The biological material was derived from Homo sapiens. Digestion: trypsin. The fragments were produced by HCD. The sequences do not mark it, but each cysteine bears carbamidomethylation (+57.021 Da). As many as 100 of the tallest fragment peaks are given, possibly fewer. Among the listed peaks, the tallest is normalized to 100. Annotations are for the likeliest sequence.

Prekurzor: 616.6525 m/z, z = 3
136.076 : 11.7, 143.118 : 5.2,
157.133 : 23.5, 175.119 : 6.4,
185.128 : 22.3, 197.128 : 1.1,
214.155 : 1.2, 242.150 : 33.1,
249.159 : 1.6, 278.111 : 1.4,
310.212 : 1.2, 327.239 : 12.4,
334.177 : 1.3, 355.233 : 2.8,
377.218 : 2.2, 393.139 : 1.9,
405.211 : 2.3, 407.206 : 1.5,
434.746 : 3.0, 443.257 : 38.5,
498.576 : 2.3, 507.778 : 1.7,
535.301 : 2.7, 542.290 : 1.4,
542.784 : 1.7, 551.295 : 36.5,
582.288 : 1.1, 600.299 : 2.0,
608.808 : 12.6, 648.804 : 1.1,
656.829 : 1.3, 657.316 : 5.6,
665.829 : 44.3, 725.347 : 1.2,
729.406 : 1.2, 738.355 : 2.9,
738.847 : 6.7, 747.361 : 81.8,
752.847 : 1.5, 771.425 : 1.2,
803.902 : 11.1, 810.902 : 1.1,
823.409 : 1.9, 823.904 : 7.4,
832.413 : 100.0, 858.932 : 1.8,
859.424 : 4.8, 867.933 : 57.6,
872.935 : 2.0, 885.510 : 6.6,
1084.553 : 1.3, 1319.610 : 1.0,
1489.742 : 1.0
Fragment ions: 175.12 (y1), 407.21 (y3), 535.30 (y4), 885.51 (y7), 443.26 (y7(2+)), 507.78 (y8(2+)), 551.30 (y9(2+)), 608.81 (y10(2+)), 665.83 (y11(2+)), 803.90 (y13(2+)), 832.41 (y14(2+)), 867.93 (y15(2+)), 185.13 (b2), 242.15 (b3), 355.23 (b4), 747.36 (b7), 771.43 (y6-NH3), 434.75 (y7-NH3(2+)), 1084.55 (y9-NH3), 542.29 (y9-H2O(2+)), 542.78 (y9-NH3(2+)), 600.30 (y10-NH3(2+)), 656.83 (y11-H2O(2+)), 738.36 (y12-H2O(2+)), 738.85 (y12-NH3(2+)), 823.41 (y14-H2O(2+)), 823.90 (y14-NH3(2+)), 858.93 (y15-H2O(2+)), 859.42 (y15-NH3(2+)), 157.13 (a2), 214.16 (a3), 327.24 (a4), 278.11 (YN internal), 334.18 (GLY internal), 393.14 (YND internal), 405.21 (AGLY internal), 136.08 (imm(Y))
Possible sequences:
* IAGLYNDSEPPRKTMR 0.99
PTMs: none | Monoisotopic mass: 1846.9360 Da | Explained intensity: 95% | Protein match: SAGA-associated factor 29 (SGF29, Q96ES7) | Position in protein: 100-115 | Order taken from the database: P10-R12, T14-M15